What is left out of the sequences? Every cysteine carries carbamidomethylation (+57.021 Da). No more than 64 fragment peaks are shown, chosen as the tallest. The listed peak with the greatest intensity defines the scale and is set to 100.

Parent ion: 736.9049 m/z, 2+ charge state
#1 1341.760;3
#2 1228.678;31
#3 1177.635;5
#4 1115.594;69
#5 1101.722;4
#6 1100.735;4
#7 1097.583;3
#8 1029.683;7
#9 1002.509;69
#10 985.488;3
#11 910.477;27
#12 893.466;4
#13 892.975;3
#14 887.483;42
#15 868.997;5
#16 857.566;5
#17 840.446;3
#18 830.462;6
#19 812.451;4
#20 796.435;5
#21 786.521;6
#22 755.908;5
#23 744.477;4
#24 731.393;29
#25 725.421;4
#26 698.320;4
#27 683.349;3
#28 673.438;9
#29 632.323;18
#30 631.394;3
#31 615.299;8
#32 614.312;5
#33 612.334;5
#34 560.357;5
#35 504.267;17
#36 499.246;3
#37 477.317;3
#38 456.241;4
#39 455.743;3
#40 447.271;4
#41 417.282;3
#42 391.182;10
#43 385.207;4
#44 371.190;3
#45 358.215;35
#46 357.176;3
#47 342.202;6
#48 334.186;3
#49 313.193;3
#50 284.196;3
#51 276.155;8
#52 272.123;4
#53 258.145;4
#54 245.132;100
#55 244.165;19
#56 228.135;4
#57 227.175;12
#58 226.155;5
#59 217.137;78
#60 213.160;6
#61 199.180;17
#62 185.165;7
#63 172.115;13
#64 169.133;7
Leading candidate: MLILDGVVQLDEK
Probability: 99%
Modified residues: none | Elemental formula: C65H113N15O21S | Error: -0.3 ppm | Source protein: Polyamine aminopropyltransferase 1 (speE1, O66473) | Location: 46-58 | Neutral mass: 1471.795 Da
Fragment matches: [(199.18, "LI-CO internal"), (217.14, "a2"), (227.18, "LI internal"), (228.14, "VQ internal"), (245.13, "b2"), (258.15, "y2-H2O"), (272.12, "DGV internal"), (276.16, "y2"), (342.20, "ILD internal"), (357.18, "QLD internal"), (358.22, "b3"), (371.19, "DGVV internal"), (385.21, "LDGV internal"), (391.18, "y3"), (504.27, "y4"), (614.31, "y5-H2O"), (615.30, "y5-NH3"), (632.32, "y5"), (731.39, "y6"), (812.45, "y7-H2O"), (830.46, "y7"), (887.48, "y8"), (985.49, "y9-NH3"), (1002.51, "y9"), (1097.58, "y10-H2O"), (1115.59, "y10"), (1228.68, "y11"), (1341.76, "y12")]
Further peaks fit a co-eluting peptide: VLAFHDINPVAPVHILIIPK, 3+, precursor 736.11. Ions: b2 213.16, y2 244.17, b3 284.20, b6 683.35, b7 796.44, b8 910.48, y9 1029.68, b11 1177.64

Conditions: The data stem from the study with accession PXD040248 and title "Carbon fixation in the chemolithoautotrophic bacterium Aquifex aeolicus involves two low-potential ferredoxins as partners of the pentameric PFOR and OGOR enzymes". Organism: Aquifex aeolicus. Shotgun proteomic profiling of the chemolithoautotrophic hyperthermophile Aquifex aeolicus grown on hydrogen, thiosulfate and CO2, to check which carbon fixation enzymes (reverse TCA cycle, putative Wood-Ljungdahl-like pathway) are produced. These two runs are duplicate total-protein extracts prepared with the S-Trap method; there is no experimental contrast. Sample conditions: strain: VF5; material: cells; medium: SME mineral medium with thiosulfate under H2/CO2; time: late exponential phase; extract: total protein extract (5% SDS), S-Trap digestion. Proteolysis was carried out with trypsin. Which instrument and fragmentation? Q Exactive and HCD.